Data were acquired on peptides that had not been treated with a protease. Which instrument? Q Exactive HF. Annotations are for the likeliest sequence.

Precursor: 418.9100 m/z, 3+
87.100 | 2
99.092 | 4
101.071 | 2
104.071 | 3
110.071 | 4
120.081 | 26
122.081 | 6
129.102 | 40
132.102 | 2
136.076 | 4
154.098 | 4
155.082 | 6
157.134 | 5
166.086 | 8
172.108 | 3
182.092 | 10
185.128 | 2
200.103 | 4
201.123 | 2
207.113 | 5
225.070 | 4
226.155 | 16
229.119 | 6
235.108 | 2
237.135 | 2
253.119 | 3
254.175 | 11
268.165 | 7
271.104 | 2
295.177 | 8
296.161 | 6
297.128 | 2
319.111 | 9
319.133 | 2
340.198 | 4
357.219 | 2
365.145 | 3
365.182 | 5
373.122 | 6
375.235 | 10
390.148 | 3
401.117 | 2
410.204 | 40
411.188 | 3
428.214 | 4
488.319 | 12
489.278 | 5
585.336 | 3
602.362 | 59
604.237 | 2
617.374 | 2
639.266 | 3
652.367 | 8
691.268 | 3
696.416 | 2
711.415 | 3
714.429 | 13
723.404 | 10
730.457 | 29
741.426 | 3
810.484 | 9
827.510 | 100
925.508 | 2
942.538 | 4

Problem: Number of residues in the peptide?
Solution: Number of residues: 11.

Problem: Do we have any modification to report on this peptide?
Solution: Nope.

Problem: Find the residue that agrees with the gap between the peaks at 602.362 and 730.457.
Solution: Gap of 128.095 observed, consistent with residue mass 128.095 for lysine (K).

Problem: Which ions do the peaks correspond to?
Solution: [(132.102, "y1 +L"), (375.235, "y3 +SR"), (488.319, "y4 +L"), (602.362, "y5 +N"), (730.457, "y6 +K"), (827.510, "y7 +P"), (942.538, "y8 +D"), (200.103, "b2 +QA"), (428.214, "b4 +ID"), (585.336, "y5-NH3"), (810.484, "y7-NH3"), (925.508, "y8-NH3"), (182.092, "b2-H2O"), (295.177, "b3-H2O"), (296.161, "b3-NH3"), (410.204, "b4-H2O"), (411.188, "b4-NH3"), (101.071, "a1"), (172.108, "a2"), (157.134, "int. AI-CO"), (185.128, "int. AI"), (201.123, "int. LS"), (226.155, "int. PK"), (229.119, "int. ID"), (340.198, "int. PKN"), (696.416, "int. PKNLSR")]

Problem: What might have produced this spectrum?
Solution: QAIDPKNLSRL
Confidence: 0.99

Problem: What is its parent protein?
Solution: Serine-protein kinase ATM (ATM, Q13315, Homo sapiens), residues 3038 to 3048.

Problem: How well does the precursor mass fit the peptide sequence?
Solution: The m/z should be 418.9103 in theory, so the error is -0.8 ppm.

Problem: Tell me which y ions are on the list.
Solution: y1, y3, y4, y5, y6, y7 and y8.

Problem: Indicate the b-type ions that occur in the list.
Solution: b2 and b4.